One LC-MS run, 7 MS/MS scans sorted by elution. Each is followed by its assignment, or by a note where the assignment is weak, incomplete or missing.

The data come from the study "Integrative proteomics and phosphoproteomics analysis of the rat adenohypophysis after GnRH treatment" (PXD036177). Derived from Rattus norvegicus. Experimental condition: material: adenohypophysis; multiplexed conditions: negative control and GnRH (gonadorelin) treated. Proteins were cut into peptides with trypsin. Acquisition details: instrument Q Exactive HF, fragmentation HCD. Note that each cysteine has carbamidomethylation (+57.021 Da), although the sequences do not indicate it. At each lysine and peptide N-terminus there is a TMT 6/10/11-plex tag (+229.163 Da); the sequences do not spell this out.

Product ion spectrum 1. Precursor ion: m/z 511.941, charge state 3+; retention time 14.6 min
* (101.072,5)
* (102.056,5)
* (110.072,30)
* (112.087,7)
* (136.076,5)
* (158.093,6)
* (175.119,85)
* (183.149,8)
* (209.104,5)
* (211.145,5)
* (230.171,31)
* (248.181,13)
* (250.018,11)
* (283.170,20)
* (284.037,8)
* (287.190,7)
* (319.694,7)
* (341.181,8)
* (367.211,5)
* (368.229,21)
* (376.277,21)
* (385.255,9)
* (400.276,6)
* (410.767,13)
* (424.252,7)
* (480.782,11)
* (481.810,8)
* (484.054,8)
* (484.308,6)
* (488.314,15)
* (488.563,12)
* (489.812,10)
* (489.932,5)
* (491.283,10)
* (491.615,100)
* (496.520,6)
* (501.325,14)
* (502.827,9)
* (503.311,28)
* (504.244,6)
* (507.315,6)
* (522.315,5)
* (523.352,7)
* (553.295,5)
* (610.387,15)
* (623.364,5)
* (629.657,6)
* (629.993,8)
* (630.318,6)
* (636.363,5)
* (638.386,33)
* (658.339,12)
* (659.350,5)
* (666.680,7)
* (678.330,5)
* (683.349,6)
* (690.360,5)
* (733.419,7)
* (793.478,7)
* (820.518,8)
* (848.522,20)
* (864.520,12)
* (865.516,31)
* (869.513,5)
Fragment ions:
376.28  y1
523.35  y2
287.19  b1
424.25  b2
553.30  b3
341.18  b4²⁺
101.07  imm. Q
102.06  imm. E
110.07  imm. H
230.17  cleaved tag
Interpretation: GHEQENSFK (fairly high, 90%)
Calculated monoisotopic mass: 1532.7989 Da
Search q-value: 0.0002
Precursor neutral mass: 1532.801 Da
Apparently also in the isolation window: GLTHPIR [z=2] - y1 175.12, y3 385.26, b2 400.28, b3 501.33, y4 522.32, y5 623.36, b4 638.39, b6 848.52

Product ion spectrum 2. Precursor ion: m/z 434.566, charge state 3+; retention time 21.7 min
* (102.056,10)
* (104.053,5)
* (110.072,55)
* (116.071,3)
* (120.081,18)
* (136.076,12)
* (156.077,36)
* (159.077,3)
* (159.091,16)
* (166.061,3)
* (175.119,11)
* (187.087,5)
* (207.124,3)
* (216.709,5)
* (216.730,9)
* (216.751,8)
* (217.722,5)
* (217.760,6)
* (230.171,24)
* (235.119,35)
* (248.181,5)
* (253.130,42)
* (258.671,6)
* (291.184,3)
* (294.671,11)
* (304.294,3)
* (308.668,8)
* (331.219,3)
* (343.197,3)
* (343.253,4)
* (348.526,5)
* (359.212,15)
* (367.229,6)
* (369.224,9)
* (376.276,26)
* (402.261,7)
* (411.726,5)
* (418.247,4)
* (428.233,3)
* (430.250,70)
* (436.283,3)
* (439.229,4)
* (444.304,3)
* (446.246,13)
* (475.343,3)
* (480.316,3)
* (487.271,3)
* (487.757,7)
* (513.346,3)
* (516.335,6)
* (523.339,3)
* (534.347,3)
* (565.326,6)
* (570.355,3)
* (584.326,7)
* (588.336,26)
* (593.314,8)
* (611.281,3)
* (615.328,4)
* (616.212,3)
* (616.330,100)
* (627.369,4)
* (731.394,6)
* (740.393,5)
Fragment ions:
376.28  y1
359.21  b1
446.25  b2
593.31  b3
516.34  y3-CH4SO
428.23  b2-H2O
331.22  a1
418.25  a2
565.33  a3
102.06  imm. E
104.05  imm. M
120.08  imm. F
230.17  cleaved tag
Interpretation: ESFEGM[Oxidation]K (fairly high, 90%)
Calculated monoisotopic mass: 1300.6739 Da
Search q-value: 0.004
From protein: Transmembrane protein 87A (Predicted) (Tmem87a, A6HPI7)
Precursor neutral mass: 1300.676 Da

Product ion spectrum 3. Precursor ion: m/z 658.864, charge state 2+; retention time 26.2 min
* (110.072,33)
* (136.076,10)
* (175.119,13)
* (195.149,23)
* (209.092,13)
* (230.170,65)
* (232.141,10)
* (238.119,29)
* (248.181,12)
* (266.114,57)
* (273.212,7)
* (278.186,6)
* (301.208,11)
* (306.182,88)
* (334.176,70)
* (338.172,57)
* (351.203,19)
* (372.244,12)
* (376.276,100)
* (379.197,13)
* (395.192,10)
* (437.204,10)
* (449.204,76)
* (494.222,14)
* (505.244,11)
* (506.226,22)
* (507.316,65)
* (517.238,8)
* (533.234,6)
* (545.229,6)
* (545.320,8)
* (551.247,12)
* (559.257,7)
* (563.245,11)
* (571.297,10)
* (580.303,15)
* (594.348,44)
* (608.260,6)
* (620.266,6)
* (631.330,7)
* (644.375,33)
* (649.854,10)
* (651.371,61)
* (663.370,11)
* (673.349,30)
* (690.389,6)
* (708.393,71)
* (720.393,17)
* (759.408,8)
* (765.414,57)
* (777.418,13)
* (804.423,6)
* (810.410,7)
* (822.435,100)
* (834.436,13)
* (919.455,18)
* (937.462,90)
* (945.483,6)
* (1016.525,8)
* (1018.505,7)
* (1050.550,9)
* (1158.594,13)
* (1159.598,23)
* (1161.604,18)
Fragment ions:
376.28  y1
507.32  y2
644.38  y3
759.41  y4
945.48  y5
1016.53  y6
301.21  b1
372.24  b2
673.35  b4
810.41  b5
273.21  a1
649.85  p-H2O²⁺
110.07  imm. H
230.17  cleaved tag
Interpretation: AAWDHMK (high, 99%)
Calculated monoisotopic mass: 1315.7113 Da
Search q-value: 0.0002
From protein: Peroxisomal multifunctional enzyme type 2 (Hsd17b4, P97852)
Precursor neutral mass: 1315.713 Da

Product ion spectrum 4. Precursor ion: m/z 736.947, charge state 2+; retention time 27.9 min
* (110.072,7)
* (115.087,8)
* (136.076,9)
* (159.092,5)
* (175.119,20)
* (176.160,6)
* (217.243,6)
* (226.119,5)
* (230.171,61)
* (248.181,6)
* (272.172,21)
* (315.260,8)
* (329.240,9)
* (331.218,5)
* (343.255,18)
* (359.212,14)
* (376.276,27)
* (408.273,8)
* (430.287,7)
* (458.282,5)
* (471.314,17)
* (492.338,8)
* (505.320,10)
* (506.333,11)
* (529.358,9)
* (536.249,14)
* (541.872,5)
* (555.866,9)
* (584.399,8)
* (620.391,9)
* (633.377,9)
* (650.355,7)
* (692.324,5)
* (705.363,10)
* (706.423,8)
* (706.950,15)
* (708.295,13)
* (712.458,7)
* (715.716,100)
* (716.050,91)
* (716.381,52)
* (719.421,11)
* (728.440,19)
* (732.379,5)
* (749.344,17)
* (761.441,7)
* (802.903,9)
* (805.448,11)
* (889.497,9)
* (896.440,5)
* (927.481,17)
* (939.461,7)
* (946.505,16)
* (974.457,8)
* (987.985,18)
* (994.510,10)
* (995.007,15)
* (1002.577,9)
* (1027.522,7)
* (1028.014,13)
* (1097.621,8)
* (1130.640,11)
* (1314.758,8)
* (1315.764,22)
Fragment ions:
376.28  y1
505.32  y2
633.38  y3
761.44  y4
889.50  y5
1002.58  y6
1130.64  y7
343.26  b1
471.31  b2
584.40  b3
712.46  b4
1097.62  b7
315.26  a1
728.44  p-NH3²⁺
230.17  cleaved tag
Interpretation: LQLQQQEK (high, 99%)
Calculated monoisotopic mass: 1471.8764 Da
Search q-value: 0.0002
From protein: Microtubule-actin cross-linking factor 1 (Macf1, D3ZHV2)
Precursor neutral mass: 1471.879 Da

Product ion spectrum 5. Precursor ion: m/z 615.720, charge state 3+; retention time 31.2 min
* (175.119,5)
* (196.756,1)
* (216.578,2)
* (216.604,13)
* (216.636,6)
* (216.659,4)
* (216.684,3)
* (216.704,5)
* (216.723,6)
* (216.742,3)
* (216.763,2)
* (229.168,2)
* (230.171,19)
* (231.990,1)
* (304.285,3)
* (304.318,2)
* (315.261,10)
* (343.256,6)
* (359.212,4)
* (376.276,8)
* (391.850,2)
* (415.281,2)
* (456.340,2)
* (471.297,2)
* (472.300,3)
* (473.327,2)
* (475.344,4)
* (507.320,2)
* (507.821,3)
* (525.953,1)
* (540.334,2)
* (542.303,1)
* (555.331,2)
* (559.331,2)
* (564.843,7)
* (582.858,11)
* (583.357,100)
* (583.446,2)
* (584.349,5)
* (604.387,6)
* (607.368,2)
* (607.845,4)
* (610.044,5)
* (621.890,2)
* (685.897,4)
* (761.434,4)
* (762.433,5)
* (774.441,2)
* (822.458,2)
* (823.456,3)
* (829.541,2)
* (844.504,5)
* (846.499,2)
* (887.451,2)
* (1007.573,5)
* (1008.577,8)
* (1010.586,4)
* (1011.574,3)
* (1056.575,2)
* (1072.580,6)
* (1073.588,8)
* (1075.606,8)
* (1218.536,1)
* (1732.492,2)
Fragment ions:
376.28  y1
475.34  y2
604.39  y3
415.28  b3²⁺
507.82  b5²⁺
564.84  b6²⁺
610.04  p-NH3³⁺
230.17  cleaved tag
Interpretation: KLEANNLEVK (fairly high, 90%)
Calculated monoisotopic mass: 1844.1340 Da
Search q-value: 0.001
From protein: Early endosome antigen 1 (Eea1, A0A8I6AIN6)
Precursor neutral mass: 1844.138 Da

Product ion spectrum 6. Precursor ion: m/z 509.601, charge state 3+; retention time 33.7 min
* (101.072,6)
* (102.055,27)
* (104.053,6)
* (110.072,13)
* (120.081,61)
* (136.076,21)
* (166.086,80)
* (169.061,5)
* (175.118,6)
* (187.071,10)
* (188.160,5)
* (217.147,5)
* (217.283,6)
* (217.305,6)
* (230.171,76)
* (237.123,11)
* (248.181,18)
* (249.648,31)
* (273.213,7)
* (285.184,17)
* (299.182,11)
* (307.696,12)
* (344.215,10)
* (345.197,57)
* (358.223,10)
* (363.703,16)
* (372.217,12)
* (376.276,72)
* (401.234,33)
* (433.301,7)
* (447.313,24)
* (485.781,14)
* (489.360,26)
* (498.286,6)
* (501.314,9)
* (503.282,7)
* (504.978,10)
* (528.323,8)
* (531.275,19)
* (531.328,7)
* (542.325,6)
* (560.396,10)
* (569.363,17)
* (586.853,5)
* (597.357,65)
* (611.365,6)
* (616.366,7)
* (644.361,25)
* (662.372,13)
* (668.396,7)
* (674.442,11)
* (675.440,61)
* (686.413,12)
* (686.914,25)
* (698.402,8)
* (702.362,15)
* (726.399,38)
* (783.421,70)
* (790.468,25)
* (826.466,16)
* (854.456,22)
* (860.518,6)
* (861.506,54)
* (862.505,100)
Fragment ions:
175.12  y1
531.33  y5
662.37  y6
358.22  b1
702.36  b5
644.36  y6-H2O
101.07  imm. Q
104.05  imm. M
136.08  imm. Y
230.17  cleaved tag
Interpretation: QATGDYMGVSLR (medium, 70%)
Precursor neutral mass: 1525.781 Da

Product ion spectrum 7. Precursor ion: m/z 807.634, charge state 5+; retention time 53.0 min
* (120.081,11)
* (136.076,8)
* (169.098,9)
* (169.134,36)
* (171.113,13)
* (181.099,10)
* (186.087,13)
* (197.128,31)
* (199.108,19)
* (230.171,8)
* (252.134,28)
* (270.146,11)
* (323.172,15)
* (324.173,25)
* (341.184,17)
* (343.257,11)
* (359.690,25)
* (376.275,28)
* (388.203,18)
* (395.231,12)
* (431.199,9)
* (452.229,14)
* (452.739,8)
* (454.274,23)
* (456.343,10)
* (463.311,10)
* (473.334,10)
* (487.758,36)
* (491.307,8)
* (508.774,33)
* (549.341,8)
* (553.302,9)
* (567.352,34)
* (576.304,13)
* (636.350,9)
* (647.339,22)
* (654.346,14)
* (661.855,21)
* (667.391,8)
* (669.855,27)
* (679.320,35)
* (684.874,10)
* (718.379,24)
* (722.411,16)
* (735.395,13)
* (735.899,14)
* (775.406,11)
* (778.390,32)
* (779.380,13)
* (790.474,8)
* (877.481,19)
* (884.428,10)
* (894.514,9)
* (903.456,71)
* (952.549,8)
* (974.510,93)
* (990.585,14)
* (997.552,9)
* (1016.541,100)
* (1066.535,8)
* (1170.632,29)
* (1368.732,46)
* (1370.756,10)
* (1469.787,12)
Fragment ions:
679.32  y6
778.39  y7
974.51  y9
487.76  y9²⁺
1170.63  y11
636.35  y12²⁺
1368.73  y13
684.87  y13²⁺
735.40  y14²⁺
576.30  b3
647.34  b4
718.38  b5
775.41  b6
903.46  b7
1016.54  b8
1469.79  b13
952.55  b8-CH4SO
169.10  int PA
169.13  int PV-CO
171.11  int GL
181.10  int PT-H2O
186.09  int GQ
197.13  int PV
199.11  int PT
252.13  int PAT-H2O
270.15  int PAT
341.18  int PATA
395.23  int PTPV
431.20  int PTMT
549.34  int PVPVVG
553.30  int PDGLAV
567.35  int PATALL
230.17  cleaved tag
735.90  y14²⁺ 13C
Interpretation: AM[Oxidation]QAAGQIPATALLPTMTPDGLAVTPTPVPVVGSQMTR (fairly high, 90%)
Calculated monoisotopic mass: 4033.1253 Da
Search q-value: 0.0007
From protein: Splicing factor U2AF subunit (U2af2, F2Z3T9)
Precursor neutral mass: 4033.134 Da